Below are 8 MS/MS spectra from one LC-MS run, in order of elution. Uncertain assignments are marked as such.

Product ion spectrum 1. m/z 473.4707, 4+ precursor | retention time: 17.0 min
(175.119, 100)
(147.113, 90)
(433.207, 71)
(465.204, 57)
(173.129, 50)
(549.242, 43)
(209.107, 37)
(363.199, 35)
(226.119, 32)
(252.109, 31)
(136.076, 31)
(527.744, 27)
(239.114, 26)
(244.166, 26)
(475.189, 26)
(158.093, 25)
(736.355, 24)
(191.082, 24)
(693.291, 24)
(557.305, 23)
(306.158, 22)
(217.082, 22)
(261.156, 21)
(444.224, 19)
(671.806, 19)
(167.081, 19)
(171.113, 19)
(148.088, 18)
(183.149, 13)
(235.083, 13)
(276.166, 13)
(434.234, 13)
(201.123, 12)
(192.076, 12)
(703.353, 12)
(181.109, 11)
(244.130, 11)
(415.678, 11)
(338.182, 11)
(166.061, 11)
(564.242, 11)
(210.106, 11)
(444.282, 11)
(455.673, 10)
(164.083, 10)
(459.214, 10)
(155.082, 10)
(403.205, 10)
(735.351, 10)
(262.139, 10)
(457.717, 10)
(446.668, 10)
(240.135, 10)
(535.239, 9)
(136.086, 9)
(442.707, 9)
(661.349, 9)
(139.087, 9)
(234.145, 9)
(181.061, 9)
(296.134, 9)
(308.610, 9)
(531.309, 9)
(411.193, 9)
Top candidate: RYNDDRPHSSNNASTR with an M+1 precursor
Match probability: 98%
Monoisotopic mass: 1888.8524 Da
Explained intensity: 26%
Protein match: Histone-lysine N-methyltransferase, H3 lysine-4 specific (SET1, P38827)
Peak annotations:
(175.119, 100) [y1]
(147.113, 90) [unassigned]
(433.207, 71) [unassigned]
(465.204, 57) [unassigned]
(173.129, 50) [unassigned]
(549.242, 43) [b4]
(209.107, 37) [y4-NH3^2]
(363.199, 35) [y3]
(226.119, 32) [unassigned]
(252.109, 31) [unassigned]
(136.076, 31) [imm(Y)]
(527.744, 27) [b8^2]
(239.114, 26) [unassigned]
(244.166, 26) [unassigned]
(475.189, 26) [unassigned]
(158.093, 25) [y1-NH3]
(736.355, 24) [unassigned]
(191.082, 24) [unassigned]
(693.291, 24) [unassigned]
(557.305, 23) [unassigned]
(306.158, 22) [unassigned]
(217.082, 22) [unassigned]
(261.156, 21) [unassigned]
(444.224, 19) [unassigned]
(671.806, 19) [b11^2]
(167.081, 19) [unassigned]
(171.113, 19) [unassigned]
(148.088, 18) [unassigned]
(183.149, 13) [unassigned]
(235.083, 13) [unassigned]
(276.166, 13) [y2]
(434.234, 13) [y4]
(201.123, 12) [unassigned]
(192.076, 12) [unassigned]
(703.353, 12) [unassigned]
(181.109, 11) [unassigned]
(244.130, 11) [unassigned]
(415.678, 11) [unassigned]
(338.182, 11) [unassigned]
(166.061, 11) [unassigned]
(564.242, 11) [unassigned]
(210.106, 11) [unassigned]
(444.282, 11) [unassigned]
(455.673, 10) [unassigned]
(164.083, 10) [unassigned]
(459.214, 10) [b7^2]
(155.082, 10) [unassigned]
(403.205, 10) [unassigned]
(735.351, 10) [unassigned]
(262.139, 10) [unassigned]
(457.717, 10) [unassigned]
(446.668, 10) [unassigned]
(240.135, 10) [unassigned]
(535.239, 9) [unassigned]
(136.086, 9) [unassigned]
(442.707, 9) [unassigned]
(661.349, 9) [unassigned]
(139.087, 9) [unassigned]
(234.145, 9) [unassigned]
(181.061, 9) [unassigned]
(296.134, 9) [unassigned]
(308.610, 9) [unassigned]
(531.309, 9) [unassigned]
(411.193, 9) [unassigned]

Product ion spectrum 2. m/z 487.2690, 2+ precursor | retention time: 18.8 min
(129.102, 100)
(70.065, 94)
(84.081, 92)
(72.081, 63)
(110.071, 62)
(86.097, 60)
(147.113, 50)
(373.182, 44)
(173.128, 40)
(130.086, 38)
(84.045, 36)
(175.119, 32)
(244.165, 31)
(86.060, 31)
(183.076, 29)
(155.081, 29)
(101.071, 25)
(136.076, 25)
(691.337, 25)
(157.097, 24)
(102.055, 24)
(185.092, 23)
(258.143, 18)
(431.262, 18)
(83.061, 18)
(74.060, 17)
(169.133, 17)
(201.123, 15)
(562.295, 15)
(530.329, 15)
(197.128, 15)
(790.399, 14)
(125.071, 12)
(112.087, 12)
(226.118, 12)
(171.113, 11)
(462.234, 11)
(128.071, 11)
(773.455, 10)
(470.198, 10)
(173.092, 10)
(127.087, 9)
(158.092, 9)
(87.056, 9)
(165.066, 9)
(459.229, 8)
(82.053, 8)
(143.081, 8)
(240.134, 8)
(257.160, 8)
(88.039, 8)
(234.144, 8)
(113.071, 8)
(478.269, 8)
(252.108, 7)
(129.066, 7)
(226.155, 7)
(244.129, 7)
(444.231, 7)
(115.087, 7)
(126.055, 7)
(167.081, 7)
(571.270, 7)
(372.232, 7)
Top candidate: (+42.01)-ASDKVGVQK
Match probability: 90%
Monoisotopic mass: 972.5240 Da
Explained intensity: 39%
Protein match: Histidine biosynthesis trifunctional protein (HIS4, P00815)
Peak annotations:
(129.102, 100) [y1-H2O]
(70.065, 94) [unassigned]
(84.081, 92) [imm(K-NH3)]
(72.081, 63) [imm(V)]
(110.071, 62) [unassigned]
(86.097, 60) [unassigned]
(147.113, 50) [y1]
(373.182, 44) [unassigned]
(173.128, 40) [unassigned]
(130.086, 38) [y1-NH3]
(84.045, 36) [imm(Q-NH3)]
(175.119, 32) [unassigned]
(244.165, 31) [unassigned]
(86.060, 31) [a1]
(183.076, 29) [b2-H2O]
(155.081, 29) [unassigned]
(101.071, 25) [imm(Q)]
(136.076, 25) [unassigned]
(691.337, 25) [unassigned]
(157.097, 24) [unassigned]
(102.055, 24) [unassigned]
(185.092, 23) [unassigned]
(258.143, 18) [y2-NH3]
(431.262, 18) [y4]
(83.061, 18) [unassigned]
(74.060, 17) [unassigned]
(169.133, 17) [unassigned]
(201.123, 15) [unassigned]
(562.295, 15) [unassigned]
(530.329, 15) [y5]
(197.128, 15) [unassigned]
(790.399, 14) [unassigned]
(125.071, 12) [unassigned]
(112.087, 12) [unassigned]
(226.118, 12) [unassigned]
(171.113, 11) [unassigned]
(462.234, 11) [unassigned]
(128.071, 11) [unassigned]
(773.455, 10) [y7]
(470.198, 10) [unassigned]
(173.092, 10) [a2]
(127.087, 9) [unassigned]
(158.092, 9) [unassigned]
(87.056, 9) [unassigned]
(165.066, 9) [unassigned]
(459.229, 8) [unassigned]
(82.053, 8) [unassigned]
(143.081, 8) [unassigned]
(240.134, 8) [unassigned]
(257.160, 8) [y5-NH3^2]
(88.039, 8) [imm(D)]
(234.144, 8) [unassigned]
(113.071, 8) [unassigned]
(478.269, 8) [precursor-H2O^2]
(252.108, 7) [unassigned]
(129.066, 7) [unassigned]
(226.155, 7) [unassigned]
(244.129, 7) [unassigned]
(444.231, 7) [unassigned]
(115.087, 7) [unassigned]
(126.055, 7) [unassigned]
(167.081, 7) [unassigned]
(571.270, 7) [unassigned]
(372.232, 7) [unassigned]

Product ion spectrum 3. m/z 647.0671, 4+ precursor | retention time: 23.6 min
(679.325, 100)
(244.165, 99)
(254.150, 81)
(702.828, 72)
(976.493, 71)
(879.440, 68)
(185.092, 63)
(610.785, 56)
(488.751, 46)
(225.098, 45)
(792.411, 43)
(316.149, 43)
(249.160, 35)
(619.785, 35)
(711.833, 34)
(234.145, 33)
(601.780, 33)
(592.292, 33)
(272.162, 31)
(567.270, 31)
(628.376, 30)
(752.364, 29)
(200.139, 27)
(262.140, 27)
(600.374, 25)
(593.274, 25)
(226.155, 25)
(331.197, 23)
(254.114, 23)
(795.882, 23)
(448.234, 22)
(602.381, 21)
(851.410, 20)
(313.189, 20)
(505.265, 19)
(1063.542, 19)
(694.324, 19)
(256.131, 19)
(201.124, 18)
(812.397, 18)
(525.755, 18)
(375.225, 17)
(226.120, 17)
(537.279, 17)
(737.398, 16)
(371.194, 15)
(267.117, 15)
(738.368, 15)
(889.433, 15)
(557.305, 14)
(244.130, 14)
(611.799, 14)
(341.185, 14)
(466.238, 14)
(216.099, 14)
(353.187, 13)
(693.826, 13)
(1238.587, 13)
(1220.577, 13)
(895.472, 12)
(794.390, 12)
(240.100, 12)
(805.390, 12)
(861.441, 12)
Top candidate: HSQLASTSHTTSPSVSPSISSSSSPK with an M+1 precursor
Match probability: 99%
Monoisotopic mass: 2583.2413 Da
Explained intensity: 68%
Protein match: Uncharacterized protein YBR225W (YBR225W, P38321)
Peak annotations:
(679.325, 100) [y7]
(244.165, 99) [y2]
(254.150, 81) [internal-LAS-H2O]
(702.828, 72) [b14-H2O^2]
(976.493, 71) [y10]
(879.440, 68) [y9]
(185.092, 63) [internal-SP]
(610.785, 56) [b12-H2O^2]
(488.751, 46) [y10^2]
(225.098, 45) [b2]
(792.411, 43) [y8]
(316.149, 43) [unassigned]
(249.160, 35) [unassigned]
(619.785, 35) [b12^2]
(711.833, 34) [b14^2]
(234.145, 33) [unassigned]
(601.780, 33) [unassigned]
(592.292, 33) [y6]
(272.162, 31) [internal-LAS]
(567.270, 31) [b11-H2O^2]
(628.376, 30) [unassigned]
(752.364, 29) [b15-H2O^2]
(200.139, 27) [unassigned]
(262.140, 27) [unassigned]
(600.374, 25) [unassigned]
(593.274, 25) [unassigned]
(226.155, 25) [y2-H2O]
(331.197, 23) [y3]
(254.114, 23) [unassigned]
(795.882, 23) [b16-H2O^2]
(448.234, 22) [b4-H2O]
(602.381, 21) [unassigned]
(851.410, 20) [unassigned]
(313.189, 20) [y3-H2O]
(505.265, 19) [y5]
(1063.542, 19) [y11]
(694.324, 19) [unassigned]
(256.131, 19) [unassigned]
(201.124, 18) [internal-SI]
(812.397, 18) [b8]
(525.755, 18) [b10^2]
(375.225, 17) [unassigned]
(226.120, 17) [unassigned]
(537.279, 17) [b5]
(737.398, 16) [unassigned]
(371.194, 15) [internal-SPSV]
(267.117, 15) [unassigned]
(738.368, 15) [unassigned]
(889.433, 15) [unassigned]
(557.305, 14) [unassigned]
(244.130, 14) [y5-H2O^2]
(611.799, 14) [unassigned]
(341.185, 14) [unassigned]
(466.238, 14) [b4]
(216.099, 14) [internal-SQ]
(353.187, 13) [unassigned]
(693.826, 13) [unassigned]
(1238.587, 13) [b12]
(1220.577, 13) [b12-H2O]
(895.472, 12) [unassigned]
(794.390, 12) [b8-H2O]
(240.100, 12) [unassigned]
(805.390, 12) [unassigned]
(861.441, 12) [y9-H2O]

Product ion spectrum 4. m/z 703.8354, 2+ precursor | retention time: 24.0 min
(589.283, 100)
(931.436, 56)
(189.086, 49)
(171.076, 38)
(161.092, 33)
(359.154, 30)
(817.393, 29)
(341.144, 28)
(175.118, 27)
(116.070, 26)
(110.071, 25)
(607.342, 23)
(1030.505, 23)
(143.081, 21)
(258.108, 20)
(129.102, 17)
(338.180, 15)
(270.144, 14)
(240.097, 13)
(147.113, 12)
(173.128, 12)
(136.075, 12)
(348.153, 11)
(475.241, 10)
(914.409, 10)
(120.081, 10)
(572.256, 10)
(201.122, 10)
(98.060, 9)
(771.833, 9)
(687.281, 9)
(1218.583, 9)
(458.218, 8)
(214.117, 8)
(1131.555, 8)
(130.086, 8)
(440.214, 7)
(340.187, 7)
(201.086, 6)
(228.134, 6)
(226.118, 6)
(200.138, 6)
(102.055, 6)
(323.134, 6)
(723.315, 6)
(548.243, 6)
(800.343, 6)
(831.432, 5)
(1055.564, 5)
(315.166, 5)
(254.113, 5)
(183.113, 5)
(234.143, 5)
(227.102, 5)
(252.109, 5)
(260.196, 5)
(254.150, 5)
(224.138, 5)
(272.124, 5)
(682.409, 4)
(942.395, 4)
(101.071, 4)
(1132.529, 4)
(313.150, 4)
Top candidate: STSTVNLN(+0.98)NHYR
Match probability: 90%
Other contenders: STSTVNLNN(+0.98)HYR [5%]
Monoisotopic mass: 1405.6586 Da
Explained intensity: 61%
Protein match: Serine/threonine-protein kinase HRK1 (HRK1, Q08732)
Peak annotations, taking the likeliest candidate:
(589.283, 100) [y4]
(931.436, 56) [y7]
(189.086, 49) [b2]
(171.076, 38) [b2-H2O]
(161.092, 33) [a2]
(359.154, 30) [b4-H2O]
(817.393, 29) [y6]
(341.144, 28) [unassigned]
(175.118, 27) [y1]
(116.070, 26) [unassigned]
(110.071, 25) [imm(H)]
(607.342, 23) [unassigned]
(1030.505, 23) [y8]
(143.081, 21) [unassigned]
(258.108, 20) [b3-H2O]
(129.102, 17) [unassigned]
(338.180, 15) [y2]
(270.144, 14) [unassigned]
(240.097, 13) [unassigned]
(147.113, 12) [unassigned]
(173.128, 12) [internal-TV-CO]
(136.075, 12) [imm(Y)]
(348.153, 11) [unassigned]
(475.241, 10) [y3]
(914.409, 10) [unassigned]
(120.081, 10) [unassigned]
(572.256, 10) [unassigned]
(201.122, 10) [internal-TV]
(98.060, 9) [unassigned]
(771.833, 9) [unassigned]
(687.281, 9) [y5-NH3]
(1218.583, 9) [y10]
(458.218, 8) [unassigned]
(214.117, 8) [internal-VN]
(1131.555, 8) [y9]
(130.086, 8) [unassigned]
(440.214, 7) [unassigned]
(340.187, 7) [unassigned]
(201.086, 6) [unassigned]
(228.134, 6) [internal-NL]
(226.118, 6) [unassigned]
(200.138, 6) [internal-NL-CO]
(102.055, 6) [unassigned]
(323.134, 6) [unassigned]
(723.315, 6) [unassigned]
(548.243, 6) [unassigned]
(800.343, 6) [unassigned]
(831.432, 5) [unassigned]
(1055.564, 5) [unassigned]
(315.166, 5) [internal-TVN]
(254.113, 5) [unassigned]
(183.113, 5) [internal-TV-H2O]
(234.143, 5) [unassigned]
(227.102, 5) [unassigned]
(252.109, 5) [internal-NH]
(260.196, 5) [unassigned]
(254.150, 5) [unassigned]
(224.138, 5) [unassigned]
(272.124, 5) [unassigned]
(682.409, 4) [unassigned]
(942.395, 4) [unassigned]
(101.071, 4) [unassigned]
(1132.529, 4) [unassigned]
(313.150, 4) [unassigned]

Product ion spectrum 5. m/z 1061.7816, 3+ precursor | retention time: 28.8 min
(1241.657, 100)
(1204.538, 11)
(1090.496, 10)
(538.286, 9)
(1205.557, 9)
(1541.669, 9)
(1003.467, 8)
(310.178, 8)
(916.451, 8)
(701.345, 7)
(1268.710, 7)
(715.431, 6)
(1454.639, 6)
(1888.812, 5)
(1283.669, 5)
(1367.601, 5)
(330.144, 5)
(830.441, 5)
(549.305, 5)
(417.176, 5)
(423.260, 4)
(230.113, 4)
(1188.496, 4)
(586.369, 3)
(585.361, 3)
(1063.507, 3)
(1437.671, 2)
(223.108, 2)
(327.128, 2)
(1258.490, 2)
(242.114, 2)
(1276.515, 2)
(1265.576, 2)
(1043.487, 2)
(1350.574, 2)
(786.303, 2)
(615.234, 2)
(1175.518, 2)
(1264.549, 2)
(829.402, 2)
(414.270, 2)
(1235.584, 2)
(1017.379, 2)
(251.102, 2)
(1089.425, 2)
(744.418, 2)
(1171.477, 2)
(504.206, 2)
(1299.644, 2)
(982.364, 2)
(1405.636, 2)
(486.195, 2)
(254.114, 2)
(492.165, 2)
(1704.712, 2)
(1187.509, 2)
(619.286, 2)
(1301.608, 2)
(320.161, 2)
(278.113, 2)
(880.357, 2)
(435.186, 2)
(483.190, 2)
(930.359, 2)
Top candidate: QTNSSNGN(+0.98)GSSATSPSYSSYNSSSQYDLYK with an M+1 precursor
Match probability: 45%
Other contenders: QTNSSN(+0.98)GNGSSATSPSYSSYNSSSQYDLYK with an M+1 precursor [35%]
Peak annotations, taking the likeliest candidate:
(1241.657, 100) [unassigned]
(1204.538, 11) [y10]
(1090.496, 10) [y9]
(538.286, 9) [y4]
(1205.557, 9) [unassigned]
(1541.669, 9) [y13]
(1003.467, 8) [y8]
(310.178, 8) [y2]
(916.451, 8) [y7]
(701.345, 7) [y5]
(1268.710, 7) [unassigned]
(715.431, 6) [unassigned]
(1454.639, 6) [y12]
(1888.812, 5) [y16]
(1283.669, 5) [unassigned]
(1367.601, 5) [y11]
(330.144, 5) [unassigned]
(830.441, 5) [unassigned]
(549.305, 5) [unassigned]
(417.176, 5) [unassigned]
(423.260, 4) [y3]
(230.113, 4) [b2]
(1188.496, 4) [unassigned]
(586.369, 3) [unassigned]
(585.361, 3) [unassigned]
(1063.507, 3) [unassigned]
(1437.671, 2) [unassigned]
(223.108, 2) [unassigned]
(327.128, 2) [b3-NH3]
(1258.490, 2) [unassigned]
(242.114, 2) [unassigned]
(1276.515, 2) [b14-H2O]
(1265.576, 2) [unassigned]
(1043.487, 2) [unassigned]
(1350.574, 2) [y11-NH3]
(786.303, 2) [b8-H2O]
(615.234, 2) [b6-NH3]
(1175.518, 2) [unassigned]
(1264.549, 2) [unassigned]
(829.402, 2) [y6]
(414.270, 2) [unassigned]
(1235.584, 2) [unassigned]
(1017.379, 2) [b11-H2O]
(251.102, 2) [unassigned]
(1089.425, 2) [unassigned]
(744.418, 2) [unassigned]
(1171.477, 2) [unassigned]
(504.206, 2) [unassigned]
(1299.644, 2) [unassigned]
(982.364, 2) [unassigned]
(1405.636, 2) [unassigned]
(486.195, 2) [unassigned]
(254.114, 2) [unassigned]
(492.165, 2) [unassigned]
(1704.712, 2) [y14]
(1187.509, 2) [y10-NH3]
(619.286, 2) [unassigned]
(1301.608, 2) [unassigned]
(320.161, 2) [unassigned]
(278.113, 2) [unassigned]
(880.357, 2) [unassigned]
(435.186, 2) [internal-SPSY]
(483.190, 2) [unassigned]
(930.359, 2) [b10-H2O]

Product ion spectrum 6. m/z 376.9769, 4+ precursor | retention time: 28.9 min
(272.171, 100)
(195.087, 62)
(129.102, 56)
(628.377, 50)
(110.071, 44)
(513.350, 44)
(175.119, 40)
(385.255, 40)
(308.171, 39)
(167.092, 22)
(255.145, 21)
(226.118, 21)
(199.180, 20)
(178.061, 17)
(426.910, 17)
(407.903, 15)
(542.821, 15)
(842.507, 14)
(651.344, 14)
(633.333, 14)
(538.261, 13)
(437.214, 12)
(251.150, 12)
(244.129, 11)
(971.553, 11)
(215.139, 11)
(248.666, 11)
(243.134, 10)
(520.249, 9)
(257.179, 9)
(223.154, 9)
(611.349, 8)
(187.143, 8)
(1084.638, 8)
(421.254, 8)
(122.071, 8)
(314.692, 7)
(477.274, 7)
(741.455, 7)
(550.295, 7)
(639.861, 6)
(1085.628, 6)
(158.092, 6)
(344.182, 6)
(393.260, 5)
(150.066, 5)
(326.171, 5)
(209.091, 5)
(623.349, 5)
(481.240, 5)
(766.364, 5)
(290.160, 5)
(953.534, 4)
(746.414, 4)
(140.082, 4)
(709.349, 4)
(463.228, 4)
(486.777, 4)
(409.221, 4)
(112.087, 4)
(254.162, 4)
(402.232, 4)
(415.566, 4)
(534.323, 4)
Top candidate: IIGHLETIDKIPR
Match probability: 75%
Peak annotations:
(272.171, 100) [y2]
(195.087, 62) [internal-GH]
(129.102, 56) [unassigned]
(628.377, 50) [y5]
(110.071, 44) [imm(H)]
(513.350, 44) [y4]
(175.119, 40) [y1]
(385.255, 40) [y3]
(308.171, 39) [internal-IGH]
(167.092, 22) [internal-GH-CO]
(255.145, 21) [y2-NH3]
(226.118, 21) [unassigned]
(199.180, 20) [a2]
(178.061, 17) [unassigned]
(426.910, 17) [y11^3]
(407.903, 15) [y10^3]
(542.821, 15) [y9^2]
(842.507, 14) [y7]
(651.344, 14) [unassigned]
(633.333, 14) [unassigned]
(538.261, 13) [unassigned]
(437.214, 12) [internal-GHLE]
(251.150, 12) [internal-HL]
(244.129, 11) [internal-DK]
(971.553, 11) [y8]
(215.139, 11) [internal-TI]
(248.666, 11) [y4-NH3^2]
(243.134, 10) [internal-LE]
(520.249, 9) [unassigned]
(257.179, 9) [y4^2]
(223.154, 9) [internal-HL-CO]
(611.349, 8) [y10^2]
(187.143, 8) [internal-TI-CO]
(1084.638, 8) [y9]
(421.254, 8) [b4]
(122.071, 8) [unassigned]
(314.692, 7) [y5^2]
(477.274, 7) [y8-H2O^2]
(741.455, 7) [y6]
(550.295, 7) [unassigned]
(639.861, 6) [y11^2]
(1085.628, 6) [unassigned]
(158.092, 6) [y1-NH3]
(344.182, 6) [internal-LET]
(393.260, 5) [a4]
(150.066, 5) [unassigned]
(326.171, 5) [internal-LET-H2O]
(209.091, 5) [unassigned]
(623.349, 5) [unassigned]
(481.240, 5) [internal-HLET]
(766.364, 5) [unassigned]
(290.160, 5) [unassigned]
(953.534, 4) [y8-H2O]
(746.414, 4) [b7-H2O]
(140.082, 4) [unassigned]
(709.349, 4) [unassigned]
(463.228, 4) [unassigned]
(486.777, 4) [unassigned]
(409.221, 4) [unassigned]
(112.087, 4) [imm(R-NH3)]
(254.162, 4) [y2-H2O]
(402.232, 4) [unassigned]
(415.566, 4) [unassigned]
(534.323, 4) [unassigned]

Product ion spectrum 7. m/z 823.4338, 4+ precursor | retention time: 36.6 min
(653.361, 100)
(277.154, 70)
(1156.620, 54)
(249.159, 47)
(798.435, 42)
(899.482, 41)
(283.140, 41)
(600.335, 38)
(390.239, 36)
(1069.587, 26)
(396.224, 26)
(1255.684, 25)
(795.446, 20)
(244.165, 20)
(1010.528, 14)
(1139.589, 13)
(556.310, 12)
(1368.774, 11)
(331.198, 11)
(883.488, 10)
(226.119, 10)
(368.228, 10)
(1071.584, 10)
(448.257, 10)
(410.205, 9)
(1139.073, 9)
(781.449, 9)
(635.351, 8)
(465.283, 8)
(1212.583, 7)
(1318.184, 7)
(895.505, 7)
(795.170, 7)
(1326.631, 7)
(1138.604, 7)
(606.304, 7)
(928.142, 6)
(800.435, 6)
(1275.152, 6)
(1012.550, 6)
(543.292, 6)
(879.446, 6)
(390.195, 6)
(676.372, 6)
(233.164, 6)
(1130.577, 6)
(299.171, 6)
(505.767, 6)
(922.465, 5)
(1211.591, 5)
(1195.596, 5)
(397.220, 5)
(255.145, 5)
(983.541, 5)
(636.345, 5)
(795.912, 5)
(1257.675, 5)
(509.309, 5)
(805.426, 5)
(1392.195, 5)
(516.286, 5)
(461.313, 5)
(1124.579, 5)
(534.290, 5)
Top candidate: IPGQLFSGTLGLLRPSQQANSDN(+0.98)NKPPQSPK
Match probability: 85%
Other contenders: IPGQLFSGTLGLLRPSQQANSDNN(+0.98)KPPQSPK [10%]
Monoisotopic mass: 3289.7055 Da
Explained intensity: 38%
Protein match: Protein SSD1 (SSD1, P24276)
Peak annotations, taking the likeliest candidate:
(653.361, 100) [y6]
(277.154, 70) [unassigned]
(1156.620, 54) [unassigned]
(249.159, 47) [unassigned]
(798.435, 42) [unassigned]
(899.482, 41) [unassigned]
(283.140, 41) [internal-PGQ]
(600.335, 38) [unassigned]
(390.239, 36) [unassigned]
(1069.587, 26) [unassigned]
(396.224, 26) [b4]
(1255.684, 25) [unassigned]
(795.446, 20) [unassigned]
(244.165, 20) [y2]
(1010.528, 14) [y9]
(1139.589, 13) [unassigned]
(556.310, 12) [y5]
(1368.774, 11) [unassigned]
(331.198, 11) [y3]
(883.488, 10) [unassigned]
(226.119, 10) [unassigned]
(368.228, 10) [a4]
(1071.584, 10) [b11]
(448.257, 10) [y8^2]
(410.205, 9) [internal-PPQS]
(1139.073, 9) [y21^2]
(781.449, 9) [y7]
(635.351, 8) [y6-H2O]
(465.283, 8) [unassigned]
(1212.583, 7) [y11]
(1318.184, 7) [y25^2]
(895.505, 7) [y8]
(795.170, 7) [unassigned]
(1326.631, 7) [y12]
(1138.604, 7) [unassigned]
(606.304, 7) [unassigned]
(928.142, 6) [y26^3]
(800.435, 6) [b8]
(1275.152, 6) [unassigned]
(1012.550, 6) [unassigned]
(543.292, 6) [internal-PGQLF]
(879.446, 6) [unassigned]
(390.195, 6) [unassigned]
(676.372, 6) [unassigned]
(233.164, 6) [unassigned]
(1130.577, 6) [y21-NH3^2]
(299.171, 6) [y8^3]
(505.767, 6) [y9^2]
(922.465, 5) [unassigned]
(1211.591, 5) [unassigned]
(1195.596, 5) [unassigned]
(397.220, 5) [unassigned]
(255.145, 5) [unassigned]
(983.541, 5) [unassigned]
(636.345, 5) [unassigned]
(795.912, 5) [unassigned]
(1257.675, 5) [unassigned]
(509.309, 5) [b5]
(805.426, 5) [unassigned]
(1392.195, 5) [unassigned]
(516.286, 5) [unassigned]
(461.313, 5) [unassigned]
(1124.579, 5) [unassigned]
(534.290, 5) [unassigned]

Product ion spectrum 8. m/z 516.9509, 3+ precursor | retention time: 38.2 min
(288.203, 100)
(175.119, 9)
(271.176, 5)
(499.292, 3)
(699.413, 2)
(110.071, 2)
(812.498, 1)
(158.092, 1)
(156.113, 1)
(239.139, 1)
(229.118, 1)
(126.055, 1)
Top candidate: (+42.01)-ELSDLHLTVPNLR
Match probability: 40%
Peak annotations:
(288.203, 100) [y2]
(175.119, 9) [y1]
(271.176, 5) [y2-NH3]
(499.292, 3) [unassigned]
(699.413, 2) [y6]
(110.071, 2) [imm(H)]
(812.498, 1) [y7]
(158.092, 1) [y1-NH3]
(156.113, 1) [unassigned]
(239.139, 1) [unassigned]
(229.118, 1) [internal-DL]
(126.055, 1) [unassigned]

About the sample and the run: The sample was prepared from Saccharomyces cerevisiae. Experimental condition: material: purified Dot1p protein (gel band). Proteins were proteolysed with trypsin. MS used: Q Exactive HF.